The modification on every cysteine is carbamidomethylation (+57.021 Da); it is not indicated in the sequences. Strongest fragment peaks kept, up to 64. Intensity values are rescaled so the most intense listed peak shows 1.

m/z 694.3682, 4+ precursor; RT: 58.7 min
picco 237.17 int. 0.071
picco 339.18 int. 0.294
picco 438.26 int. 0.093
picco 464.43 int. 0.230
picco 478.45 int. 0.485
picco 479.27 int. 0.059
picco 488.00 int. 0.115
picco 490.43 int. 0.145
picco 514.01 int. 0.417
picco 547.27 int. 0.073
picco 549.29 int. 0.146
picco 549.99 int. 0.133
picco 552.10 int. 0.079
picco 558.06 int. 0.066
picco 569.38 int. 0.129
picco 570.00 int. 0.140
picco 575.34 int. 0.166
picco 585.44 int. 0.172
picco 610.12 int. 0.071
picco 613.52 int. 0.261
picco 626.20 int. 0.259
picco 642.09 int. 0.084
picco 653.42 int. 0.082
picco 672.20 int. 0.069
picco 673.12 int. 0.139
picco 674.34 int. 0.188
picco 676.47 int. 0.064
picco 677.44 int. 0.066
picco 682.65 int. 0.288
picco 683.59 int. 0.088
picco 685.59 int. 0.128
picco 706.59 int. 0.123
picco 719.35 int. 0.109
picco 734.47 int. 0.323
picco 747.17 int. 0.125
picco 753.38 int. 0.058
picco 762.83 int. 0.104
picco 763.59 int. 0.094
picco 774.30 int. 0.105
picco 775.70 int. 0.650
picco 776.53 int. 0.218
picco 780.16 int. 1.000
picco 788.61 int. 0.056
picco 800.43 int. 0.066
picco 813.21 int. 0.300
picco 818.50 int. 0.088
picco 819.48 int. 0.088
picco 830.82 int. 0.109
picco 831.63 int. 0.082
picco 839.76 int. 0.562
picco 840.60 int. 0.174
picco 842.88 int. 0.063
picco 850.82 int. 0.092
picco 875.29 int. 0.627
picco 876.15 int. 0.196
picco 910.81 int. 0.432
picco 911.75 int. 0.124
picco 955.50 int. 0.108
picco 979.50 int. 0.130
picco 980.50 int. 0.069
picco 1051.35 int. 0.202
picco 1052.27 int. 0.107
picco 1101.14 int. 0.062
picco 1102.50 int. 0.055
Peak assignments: 488.00 [y8++], 569.38 [y9++], 682.65 [y11++], 747.17 [y12++], 775.70 [y13++], 839.76 [y14++], 875.29 [y15++], 910.81 [y16++], 979.50 [y17++], 672.20 [y18+++], 1051.35 [y19++], 734.47 [y20+++], 780.16 [y21+++], 813.21 [y22+++], 339.18 [b4], 438.26 [b5], 575.34 [b6], 674.34 [b7], 818.50 [b9], 955.50 [b10], 478.45 [b10++], 514.01 [b11++], 549.29 [b12++], 613.52 [b13++], 642.09 [b14++], 706.59 [b15++], 762.83 [b16++], 800.43 [b9-H2O], 547.27 [a6], 626.20 [y5 or y10++]
Putative peptide: GN[-17.0265]ALVHVSGHAAQGELLYAYNVVRPR
Certainty: 0.70
Not ruled out: none in contention
Measured neutral mass: 2773.444 Da

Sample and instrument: The biological source of the sample is Cutibacterium granulosum DSM 20700. Proteins were cut into peptides with trypsin. Run on Orbitrap Fusion Lumos, fragmented with CID. Expect fragment mass errors of up to 0.5 m/z.